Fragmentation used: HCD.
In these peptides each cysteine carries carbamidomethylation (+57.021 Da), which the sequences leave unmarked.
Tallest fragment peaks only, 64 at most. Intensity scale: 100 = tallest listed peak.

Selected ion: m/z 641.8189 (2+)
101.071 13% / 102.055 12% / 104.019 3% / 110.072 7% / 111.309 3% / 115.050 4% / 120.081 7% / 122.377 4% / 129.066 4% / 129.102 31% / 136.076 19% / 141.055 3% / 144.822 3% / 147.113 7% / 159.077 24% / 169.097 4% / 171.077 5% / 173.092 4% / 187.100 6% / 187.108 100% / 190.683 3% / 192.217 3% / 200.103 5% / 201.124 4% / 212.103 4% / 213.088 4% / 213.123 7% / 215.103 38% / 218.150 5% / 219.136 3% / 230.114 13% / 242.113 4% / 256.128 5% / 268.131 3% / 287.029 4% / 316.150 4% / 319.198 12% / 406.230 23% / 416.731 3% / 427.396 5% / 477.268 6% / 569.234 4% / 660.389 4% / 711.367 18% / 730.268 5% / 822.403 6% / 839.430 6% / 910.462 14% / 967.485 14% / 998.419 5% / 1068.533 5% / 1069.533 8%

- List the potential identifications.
  DVTGAQAYASTAK (prob. 99%)

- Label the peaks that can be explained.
  a2 187.108, b2 215.103, y1-H2O 129.102, int(TG) 159.077, y4 406.230, immonium Y 136.076, y7 711.367, y9 910.462, y10 967.485, immonium Q 101.071, int(TGA) 230.114, y3 319.198, y1 147.113, y5 477.268, y8 839.430, y8-NH3 822.403, int(AQ) 200.103, y11 1068.533, y2 218.150, y2-NH3 201.124, int(TGA-H2O) 212.103, b3 316.150, int(TA) 173.092, int(GA) 129.066

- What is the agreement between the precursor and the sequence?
  Since the calculated m/z is 641.8173, the error works out to +2.5 ppm.